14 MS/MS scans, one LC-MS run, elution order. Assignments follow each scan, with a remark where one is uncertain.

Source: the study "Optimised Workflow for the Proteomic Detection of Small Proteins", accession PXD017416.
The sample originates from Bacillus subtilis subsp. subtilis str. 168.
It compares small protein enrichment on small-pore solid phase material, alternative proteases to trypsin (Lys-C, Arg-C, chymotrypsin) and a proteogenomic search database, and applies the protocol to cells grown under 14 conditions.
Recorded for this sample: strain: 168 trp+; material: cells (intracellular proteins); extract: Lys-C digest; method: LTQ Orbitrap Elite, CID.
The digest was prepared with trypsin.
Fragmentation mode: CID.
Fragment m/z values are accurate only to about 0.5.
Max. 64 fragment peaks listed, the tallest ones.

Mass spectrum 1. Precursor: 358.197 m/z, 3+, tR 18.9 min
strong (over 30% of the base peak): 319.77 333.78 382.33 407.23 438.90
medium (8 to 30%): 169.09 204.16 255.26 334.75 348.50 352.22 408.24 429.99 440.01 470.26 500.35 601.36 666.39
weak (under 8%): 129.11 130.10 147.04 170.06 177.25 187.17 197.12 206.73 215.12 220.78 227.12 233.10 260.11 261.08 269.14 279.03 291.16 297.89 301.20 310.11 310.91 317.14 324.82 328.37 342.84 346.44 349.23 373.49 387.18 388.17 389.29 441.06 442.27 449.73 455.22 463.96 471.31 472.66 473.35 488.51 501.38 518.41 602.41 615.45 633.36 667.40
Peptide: (+26.02)-AVRSPEPYK
Chance of being right: 80%
Runners-up: nothing close
Fragment ions:
b6++	333.78
y7++	438.90
y3	407.23
b7++	382.33
a2	169.09
b6	666.39
y3++	204.16
y3 isotope	408.24
b2	197.12
y1-H2O	129.11
y1	147.04
b6 isotope	667.40
y2	310.11
b4++	220.78
y5	633.36

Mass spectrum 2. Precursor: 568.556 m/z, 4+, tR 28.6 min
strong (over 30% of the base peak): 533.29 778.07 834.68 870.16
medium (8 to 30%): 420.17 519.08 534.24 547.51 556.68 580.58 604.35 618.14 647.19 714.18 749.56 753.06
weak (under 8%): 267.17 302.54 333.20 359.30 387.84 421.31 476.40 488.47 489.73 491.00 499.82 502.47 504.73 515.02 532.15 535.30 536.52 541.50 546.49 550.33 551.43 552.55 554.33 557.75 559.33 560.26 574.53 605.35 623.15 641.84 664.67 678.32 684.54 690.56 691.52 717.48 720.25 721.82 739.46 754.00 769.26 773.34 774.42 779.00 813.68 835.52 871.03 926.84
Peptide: LSSGLRINRAGDDAAGLAISE(+57.02)K
Chance of being right: 75%
Runners-up: nothing close
Fragment ions:
b16++	778.07
b17++	834.68
y4	533.29
b18++	870.16
y5	604.35
y3	420.17
b17+++	556.68
b15++	749.56
b18+++	580.58
b16+++	519.08
b20+++	647.19
y4 isotope	534.24
b19+++	618.14
b14++ or y21-H2O+++	714.18
y5 isotope	605.35
y7	774.42
y2	333.20
b13++	678.32

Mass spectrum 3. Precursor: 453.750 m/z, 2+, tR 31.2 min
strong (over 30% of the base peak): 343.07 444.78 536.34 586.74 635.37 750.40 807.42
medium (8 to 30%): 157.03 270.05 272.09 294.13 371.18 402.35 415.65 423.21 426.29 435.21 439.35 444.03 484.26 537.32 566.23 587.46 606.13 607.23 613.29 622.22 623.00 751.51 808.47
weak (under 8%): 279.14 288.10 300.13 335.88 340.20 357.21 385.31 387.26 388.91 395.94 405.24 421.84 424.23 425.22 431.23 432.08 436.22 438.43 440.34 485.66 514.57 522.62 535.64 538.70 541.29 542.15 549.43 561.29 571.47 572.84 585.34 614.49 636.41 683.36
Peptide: VGN(+0.98)VIEFK
Chance of being right: 99%
Runners-up: nothing close
Organism: Bacillus subtilis
Fragment ions:
y7	807.42
y6	750.40
y4	536.34
precursor-H2O++	444.78
y5	635.37
y2	294.13
y3	423.21
b3	272.09
b4	371.18
y7 isotope	808.47
b6	613.29
b5	484.26
y6 isotope	751.51
y4 isotope	537.32
b2	157.03
y3-H2O	405.24
b6 isotope	614.49
y5 isotope	636.41
a6	585.34
y3 isotope	424.23

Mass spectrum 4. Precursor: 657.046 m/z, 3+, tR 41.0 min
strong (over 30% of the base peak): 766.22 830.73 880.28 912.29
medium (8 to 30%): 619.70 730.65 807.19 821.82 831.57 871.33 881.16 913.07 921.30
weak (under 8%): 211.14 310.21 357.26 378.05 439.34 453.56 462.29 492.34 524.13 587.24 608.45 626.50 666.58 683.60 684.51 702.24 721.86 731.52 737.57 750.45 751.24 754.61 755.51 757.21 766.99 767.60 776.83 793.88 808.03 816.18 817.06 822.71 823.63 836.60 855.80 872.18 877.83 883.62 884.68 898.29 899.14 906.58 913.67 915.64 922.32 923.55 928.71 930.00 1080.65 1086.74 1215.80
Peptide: (+26.02)-LAVEAGRLSYEAGRIPLK
Chance of being right: 80%
Runners-up: nothing close
Fragment ions:
y16++	880.28
y15++	830.73
b17++	912.29
y14++	766.22
b15++	807.19
y13++	730.65
y16-H2O++	871.33
y15-H2O++	821.82
b14++	750.45
b2	211.14
y7	754.61
y6	683.60
y9++	524.13
y8	883.62
b9	923.55
b4	439.34
b16++	855.80
b11	1215.80
y6 isotope	684.51
y12++	702.24
y7 isotope	755.51
b3	310.21
y3	357.26
y17++	915.64
b10	1086.74
b5-H2O	492.34
b8	836.60
y5	626.50

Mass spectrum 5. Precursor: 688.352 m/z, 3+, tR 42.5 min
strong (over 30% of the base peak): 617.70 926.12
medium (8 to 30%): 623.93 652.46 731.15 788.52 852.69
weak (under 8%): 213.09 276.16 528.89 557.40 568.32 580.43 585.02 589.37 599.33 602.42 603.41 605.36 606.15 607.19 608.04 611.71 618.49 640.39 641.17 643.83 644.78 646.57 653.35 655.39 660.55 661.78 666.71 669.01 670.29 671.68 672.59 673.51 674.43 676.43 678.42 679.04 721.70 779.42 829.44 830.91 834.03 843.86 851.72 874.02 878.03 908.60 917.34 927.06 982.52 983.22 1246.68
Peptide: VIFQDVN(+0.98)SGYRFLSTSTK
Chance of being right: 95%
Runners-up: nothing close
Organism: Bacillus subtilis
Fragment ions:
y16++	926.12
y16+++	617.70
y14++	788.52
y15++	852.69
y13++	731.15
y11++	623.93
b16++	908.60
y17+++	655.39
b5	603.41

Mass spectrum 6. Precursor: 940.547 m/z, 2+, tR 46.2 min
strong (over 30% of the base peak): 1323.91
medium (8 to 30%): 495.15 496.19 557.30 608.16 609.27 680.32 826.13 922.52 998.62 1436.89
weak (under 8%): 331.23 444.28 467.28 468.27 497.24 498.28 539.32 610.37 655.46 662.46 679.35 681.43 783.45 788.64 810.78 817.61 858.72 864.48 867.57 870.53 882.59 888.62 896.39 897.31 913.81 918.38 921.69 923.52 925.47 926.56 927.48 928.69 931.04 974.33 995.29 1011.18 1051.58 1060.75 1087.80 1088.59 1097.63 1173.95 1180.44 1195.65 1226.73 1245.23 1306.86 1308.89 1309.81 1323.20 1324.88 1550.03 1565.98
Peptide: SKVELPEVQNAIQIALK
Chance of being right: 99%
Runners-up: nothing close
Organism: Bacillus subtilis
Fragment ions:
y12	1323.91
b5	557.30
y13	1436.89
y9	998.62
b5-H2O	539.32
y12 isotope	1324.88
b12	1308.89
b8	882.59
y14	1565.98
y10	1097.63
b7	783.45
b12 isotope	1309.81
b11	1195.65
y12-NH3	1306.86
y11	1226.73
b8-H2O	864.48
y8	870.53
b14	1550.03
y12++	662.46
y3	331.23

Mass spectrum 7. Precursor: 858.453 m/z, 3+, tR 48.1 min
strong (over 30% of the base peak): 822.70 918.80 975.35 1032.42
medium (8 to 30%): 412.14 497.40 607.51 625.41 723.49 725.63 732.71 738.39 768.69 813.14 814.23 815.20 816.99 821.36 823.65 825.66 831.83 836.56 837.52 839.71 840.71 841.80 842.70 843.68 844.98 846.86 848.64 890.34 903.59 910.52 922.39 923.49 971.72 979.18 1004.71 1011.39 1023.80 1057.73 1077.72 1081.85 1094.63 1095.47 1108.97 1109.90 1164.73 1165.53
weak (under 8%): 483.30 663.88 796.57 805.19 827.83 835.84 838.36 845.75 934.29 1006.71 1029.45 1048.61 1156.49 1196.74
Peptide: (+26.02)-VGNDVNIGPFAHIRPDSVIGNEVK
Chance of being right: 80%
Runners-up: nothing close
Fragment ions:
y17++	918.80
y19++	1032.42
y18++	975.35
y16++	890.34
b4	412.14
b7	738.39
y20++	1081.85
y13++	732.71
b6	625.41
b22++	1164.73
y10	1057.73
y23+++	816.99
y12++	663.88

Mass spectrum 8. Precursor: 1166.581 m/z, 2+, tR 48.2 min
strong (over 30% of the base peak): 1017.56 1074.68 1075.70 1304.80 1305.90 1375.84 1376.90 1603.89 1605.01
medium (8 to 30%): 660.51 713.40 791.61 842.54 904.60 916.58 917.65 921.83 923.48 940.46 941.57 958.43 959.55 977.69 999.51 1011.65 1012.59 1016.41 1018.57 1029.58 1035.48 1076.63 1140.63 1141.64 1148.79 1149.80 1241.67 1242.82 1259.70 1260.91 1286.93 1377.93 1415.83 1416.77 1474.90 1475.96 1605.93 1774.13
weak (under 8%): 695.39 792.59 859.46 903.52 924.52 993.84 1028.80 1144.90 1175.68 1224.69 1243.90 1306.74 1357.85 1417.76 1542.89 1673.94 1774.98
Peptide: not identified

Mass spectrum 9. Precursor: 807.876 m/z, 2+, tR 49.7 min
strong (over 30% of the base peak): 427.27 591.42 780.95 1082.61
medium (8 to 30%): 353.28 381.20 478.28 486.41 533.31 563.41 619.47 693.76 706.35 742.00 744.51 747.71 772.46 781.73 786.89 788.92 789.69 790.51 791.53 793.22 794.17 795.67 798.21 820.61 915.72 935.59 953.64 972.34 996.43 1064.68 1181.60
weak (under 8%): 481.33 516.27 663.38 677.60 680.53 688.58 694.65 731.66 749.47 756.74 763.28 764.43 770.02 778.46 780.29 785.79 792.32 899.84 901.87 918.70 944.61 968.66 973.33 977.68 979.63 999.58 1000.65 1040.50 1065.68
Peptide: GNDFVFDNSPDFLK
Chance of being right: 90%
Runners-up: nothing close
Organism: Bacillus subtilis
Fragment ions:
y10++	591.42
y9	1082.61
y8	935.59
y10	1181.60
y6	706.35
b5	533.31
y5	619.47
y9-H2O	1064.68
y7	820.61
b9	996.43
b6-NH3	663.38
y6-H2O	688.58
y9-H2O isotope	1065.68
b6	680.53
b7-NH3	778.46
b5-NH3	516.27

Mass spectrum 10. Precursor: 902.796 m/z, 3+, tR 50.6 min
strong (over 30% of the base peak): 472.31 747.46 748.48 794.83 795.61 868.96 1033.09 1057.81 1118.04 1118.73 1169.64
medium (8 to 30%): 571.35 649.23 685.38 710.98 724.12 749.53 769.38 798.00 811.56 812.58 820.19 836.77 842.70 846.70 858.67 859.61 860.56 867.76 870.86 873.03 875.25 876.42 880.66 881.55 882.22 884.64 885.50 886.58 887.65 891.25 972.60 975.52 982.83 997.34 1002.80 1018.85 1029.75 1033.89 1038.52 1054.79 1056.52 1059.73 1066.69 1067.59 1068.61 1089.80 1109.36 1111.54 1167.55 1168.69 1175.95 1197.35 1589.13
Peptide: (+57.02)-VTVEYYGAQTPLNQLSSINVPEAR
Chance of being right: 65%
Runners-up: VTVE(+57.02)YYGAQTPLNQLSSINVPEAR (5%)
The peaks do not settle the modification site.
Fragment ions (first sequence):
b20++	1118.04
b13++	747.46
y4	472.31
b10	1169.64
y6	685.38
y8	885.50
y15++	820.19
y9	972.60
y5	571.35
y19++	1029.75
y14++	769.38
b5	649.23
b19-H2O++	1059.73
y8 isotope	886.58
y21++	1175.95

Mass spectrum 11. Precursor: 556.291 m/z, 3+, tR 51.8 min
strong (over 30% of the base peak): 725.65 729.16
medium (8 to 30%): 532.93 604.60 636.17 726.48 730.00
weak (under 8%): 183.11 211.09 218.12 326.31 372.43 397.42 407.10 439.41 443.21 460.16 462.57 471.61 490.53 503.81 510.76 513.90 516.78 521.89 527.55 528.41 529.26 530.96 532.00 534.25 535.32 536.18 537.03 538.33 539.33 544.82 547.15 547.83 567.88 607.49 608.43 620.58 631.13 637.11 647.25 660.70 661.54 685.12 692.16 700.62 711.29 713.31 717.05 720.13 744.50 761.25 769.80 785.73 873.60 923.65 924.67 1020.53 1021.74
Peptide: (+26.02)-ALGEHLFEHFIEAK
Chance of being right: 85%
Runners-up: nothing close
Organism: Bacillus subtilis
Fragment ions:
y12++	729.16
b12++	725.65
y10++	636.17
b10++	604.60
y2	218.12
a2	183.11
b9++	530.96
b6	647.25
y5	607.49
y11++	700.62
b2	211.09
y8++	510.76
b5	534.25
y6	744.50
y8	1020.53
y7	873.60
y5 isotope	608.43

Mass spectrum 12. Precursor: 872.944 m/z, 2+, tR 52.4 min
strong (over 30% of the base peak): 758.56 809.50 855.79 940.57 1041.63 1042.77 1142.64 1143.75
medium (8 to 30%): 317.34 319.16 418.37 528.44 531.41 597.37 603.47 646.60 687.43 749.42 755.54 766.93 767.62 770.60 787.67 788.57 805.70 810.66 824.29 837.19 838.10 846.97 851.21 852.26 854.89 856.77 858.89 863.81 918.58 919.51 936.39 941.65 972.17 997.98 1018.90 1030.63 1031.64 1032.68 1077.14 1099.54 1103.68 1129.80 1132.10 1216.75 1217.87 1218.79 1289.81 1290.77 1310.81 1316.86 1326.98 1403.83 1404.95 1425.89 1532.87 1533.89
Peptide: no peptide assigned

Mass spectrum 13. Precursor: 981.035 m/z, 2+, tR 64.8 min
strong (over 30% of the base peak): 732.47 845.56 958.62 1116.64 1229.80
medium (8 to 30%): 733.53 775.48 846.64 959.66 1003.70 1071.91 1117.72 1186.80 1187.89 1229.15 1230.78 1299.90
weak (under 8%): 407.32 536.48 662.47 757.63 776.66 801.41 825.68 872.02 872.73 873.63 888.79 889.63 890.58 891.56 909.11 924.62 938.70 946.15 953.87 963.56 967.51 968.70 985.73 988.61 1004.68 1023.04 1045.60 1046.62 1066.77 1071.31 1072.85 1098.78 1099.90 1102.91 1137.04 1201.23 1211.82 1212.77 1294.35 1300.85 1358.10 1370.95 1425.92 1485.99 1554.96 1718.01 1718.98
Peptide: ALYQDALDILLPVEYPK
Chance of being right: 99%
Runners-up: nothing close
Organism: Bacillus subtilis
Fragment ions:
y6	732.47
y7	845.56
b10	1116.64
b11	1229.80
y8	958.62
y10	1186.80
y6 isotope	733.53
b11 isotope	1230.78
y7 isotope	846.64
b10 isotope	1117.72
y8 isotope	959.66
b9	1003.70
y9	1071.91
b7	775.48
y10 isotope	1187.89
y11	1299.90
b10-H2O	1098.78
b11-NH3	1212.77
b15	1718.01
y12	1370.95
y9 isotope	1072.85
b11-H2O	1211.82
b8	890.58
y11 isotope	1300.85
b6	662.47
y3	407.32
b13	1425.92
b10-H2O isotope	1099.90
b7 isotope	776.66
b14	1554.96
y13	1485.99
b8 isotope	891.56
b9 isotope	1004.68
b9-H2O	985.73
b15 isotope	1718.98
b7-H2O	757.63

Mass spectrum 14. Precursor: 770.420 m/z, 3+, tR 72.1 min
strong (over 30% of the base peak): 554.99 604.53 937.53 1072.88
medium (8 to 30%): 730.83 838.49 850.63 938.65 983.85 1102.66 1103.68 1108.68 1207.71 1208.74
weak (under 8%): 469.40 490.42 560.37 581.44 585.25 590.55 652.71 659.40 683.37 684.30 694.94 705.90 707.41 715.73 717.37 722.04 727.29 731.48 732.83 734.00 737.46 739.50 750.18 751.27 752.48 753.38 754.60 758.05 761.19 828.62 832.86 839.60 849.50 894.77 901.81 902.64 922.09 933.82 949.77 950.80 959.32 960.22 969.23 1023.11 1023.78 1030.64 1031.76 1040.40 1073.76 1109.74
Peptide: (+26.02)-AGIERALLEEVPGVVEVEQVF
Chance of being right: 70%
Runners-up: nothing close
Fragment ions:
b20++	1072.88
b10++	554.99
b11++	604.53
y10	1102.66
b11	1207.71
b10	1108.68
b11 isotope	1208.74
b8	850.63
y10 isotope	1103.68
b14++	730.83
b7	737.46
b10 isotope	1109.74
b19++	1023.11
y7	849.50